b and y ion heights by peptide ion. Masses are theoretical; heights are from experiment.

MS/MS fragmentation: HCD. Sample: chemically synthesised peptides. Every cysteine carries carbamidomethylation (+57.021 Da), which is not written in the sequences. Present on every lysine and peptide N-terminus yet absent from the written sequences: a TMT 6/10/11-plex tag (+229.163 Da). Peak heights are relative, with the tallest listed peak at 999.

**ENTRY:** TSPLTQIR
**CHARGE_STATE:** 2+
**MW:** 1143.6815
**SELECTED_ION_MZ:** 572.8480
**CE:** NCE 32
| peak_mz | int | assignment |
| --- | --- | --- |
| 175.119 | 999 | y1 |
| 288.203 | 118 | y2 |
| 331.218 | 118 | b1 |
| 418.250 | 176 | b2 |
| 628.387 | 294 | b4 |
| 727.446 | 235 | y6 |
| 729.434 | 235 | b5 |
| 814.478 | 353 | y7 |
| 857.493 | 470 | b6 |
| 970.577 | 294 | b7 |
END

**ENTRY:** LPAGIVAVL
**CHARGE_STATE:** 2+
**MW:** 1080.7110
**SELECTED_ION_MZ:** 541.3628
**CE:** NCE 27
| peak_mz | int | assignment |
| --- | --- | --- |
| 132.102 | 20 | y1 |
| 231.170 | 240 | y2 |
| 302.207 | 20 | y3 |
| 343.254 | 40 | b1 |
| 568.366 | 160 | b4 |
| 681.450 | 999 | b5 |
| 780.518 | 300 | b6 |
| 851.555 | 739 | b7 |
| 950.624 | 40 | b8 |
END

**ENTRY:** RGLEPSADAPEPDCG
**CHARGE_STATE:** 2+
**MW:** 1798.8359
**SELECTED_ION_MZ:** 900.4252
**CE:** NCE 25
| peak_mz | int | assignment |
| --- | --- | --- |
| 236.070 | 150 | y2 |
| 351.097 | 40 | y3 |
| 386.271 | 40 | b1 |
| 448.150 | 899 | y4 |
| 528.288 | 190 | b8^2+ |
| 556.377 | 50 | b3 |
| 563.806 | 80 | b9^2+ |
| 577.192 | 20 | y5 |
| 612.333 | 40 | b10^2+ |
| 674.245 | 350 | y6 |
| 676.854 | 480 | b11^2+ |
| 685.419 | 340 | b4 |
| 725.380 | 50 | b12^2+ |
| 745.282 | 709 | y7 |
| 782.894 | 999 | b13^2+ |
| 860.309 | 10 | y8 |
| 862.909 | 210 | b14^2+ |
| 869.504 | 20 | b6 |
| 931.346 | 10 | y9 |
| 940.541 | 40 | b7 |
| 1055.568 | 739 | b8 |
| 1115.431 | 160 | y11 |
| 1126.605 | 270 | b9 |
| 1352.701 | 350 | b11 |
END

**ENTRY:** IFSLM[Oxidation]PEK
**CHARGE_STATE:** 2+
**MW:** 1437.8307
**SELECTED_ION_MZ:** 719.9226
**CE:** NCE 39
| peak_mz | int | assignment |
| --- | --- | --- |
| 343.254 | 839 | b1 |
| 376.276 | 529 | y1 |
| 490.323 | 350 | b2 |
| 505.318 | 50 | y2 |
| 577.355 | 470 | b3 |
| 602.371 | 999 | y3 |
| 690.439 | 420 | b4 |
| 749.406 | 50 | y4 |
| 837.474 | 90 | b5 |
| 862.491 | 20 | y5 |
| 949.523 | 30 | y6 |
| 1063.570 | 10 | b7 |
| 1096.591 | 50 | y7 |
END

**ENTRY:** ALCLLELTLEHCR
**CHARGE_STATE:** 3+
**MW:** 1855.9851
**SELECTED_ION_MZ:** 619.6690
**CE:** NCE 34
| peak_mz | int | assignment |
| --- | --- | --- |
| 175.119 | 80 | y1 |
| 236.608 | 90 | y3^2+ |
| 301.129 | 30 | y4^2+ |
| 301.207 | 30 | b1 |
| 335.150 | 150 | y2 |
| 357.671 | 120 | y5^2+ |
| 408.195 | 240 | y6^2+ |
| 414.291 | 120 | b2 |
| 464.737 | 190 | y7^2+ |
| 472.209 | 350 | y3 |
| 529.258 | 80 | y8^2+ |
| 574.322 | 599 | b3 |
| 585.800 | 50 | y9^2+ |
| 601.251 | 500 | y4 |
| 687.406 | 999 | b4 |
| 714.335 | 430 | y5 |
| 761.929 | 10 | b11^2+ |
| 800.490 | 350 | b5 |
| 815.383 | 599 | y6 |
| 841.944 | 10 | b12^2+ |
| 928.467 | 290 | y7 |
| 929.533 | 500 | b6 |
| 1042.617 | 60 | b7 |
| 1057.510 | 230 | y8 |
| 1143.665 | 30 | b8 |
| 1170.594 | 40 | y9 |
| 1385.791 | 10 | b10 |
END

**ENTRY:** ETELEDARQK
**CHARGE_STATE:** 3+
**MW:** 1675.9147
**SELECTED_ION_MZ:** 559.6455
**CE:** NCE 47
| peak_mz | int | assignment |
| --- | --- | --- |
| 330.721 | 40 | y3^2+ |
| 359.213 | 290 | b1 |
| 366.240 | 999 | y4^2+ |
| 376.276 | 340 | y1 |
| 423.753 | 50 | y5^2+ |
| 460.260 | 160 | b2 |
| 504.334 | 270 | y2 |
| 544.817 | 30 | y7^2+ |
| 587.301 | 20 | b8^2+ |
| 589.303 | 430 | b3 |
| 659.862 | 30 | y9^2+ |
| 702.387 | 130 | b4 |
| 831.430 | 60 | b5 |
| 946.457 | 140 | b6 |
| 1017.494 | 10 | b7 |
END